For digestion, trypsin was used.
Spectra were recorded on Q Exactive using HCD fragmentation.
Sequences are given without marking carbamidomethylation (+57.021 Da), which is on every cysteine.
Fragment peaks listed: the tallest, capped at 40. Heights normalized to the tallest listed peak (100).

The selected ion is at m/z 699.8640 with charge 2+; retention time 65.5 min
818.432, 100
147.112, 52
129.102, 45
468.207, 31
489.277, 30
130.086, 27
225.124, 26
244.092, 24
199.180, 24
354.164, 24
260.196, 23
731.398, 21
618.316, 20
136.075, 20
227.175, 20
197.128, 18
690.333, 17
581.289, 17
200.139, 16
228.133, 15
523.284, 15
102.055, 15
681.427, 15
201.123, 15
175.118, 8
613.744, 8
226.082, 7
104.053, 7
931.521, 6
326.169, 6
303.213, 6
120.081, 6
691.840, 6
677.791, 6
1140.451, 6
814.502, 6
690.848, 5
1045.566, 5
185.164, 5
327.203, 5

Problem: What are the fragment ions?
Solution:
147.11,y1 +K
303.21,y2 +R
489.28,y4 +GE
618.32,y5 +E
731.40,y6 +L
818.43,y7 +S
931.52,y8 +I
1045.57,y9 +N
523.28,y9^2
225.12,b2 +[Gln->pyro-Glu]-QL
354.16,b3 +E
468.21,b4 +N
581.29,b5 +I
129.10,y1-H2O
130.09,y1-NH3
197.13,a2
326.17,a3
690.85,p-H2O^2
200.14,internal-NI-CO
201.12,internal-IS
226.08,internal-EN-H2O
228.13,internal-NI
244.09,internal-EN
102.06,Imm-E

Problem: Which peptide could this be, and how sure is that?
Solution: [Gln->pyro-Glu]-QLENISLEGERK
P(correct): 99%
Alternative assignments: nothing close

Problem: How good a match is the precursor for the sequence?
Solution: Calculation gives m/z 699.8648, hence an error of -1.2 ppm.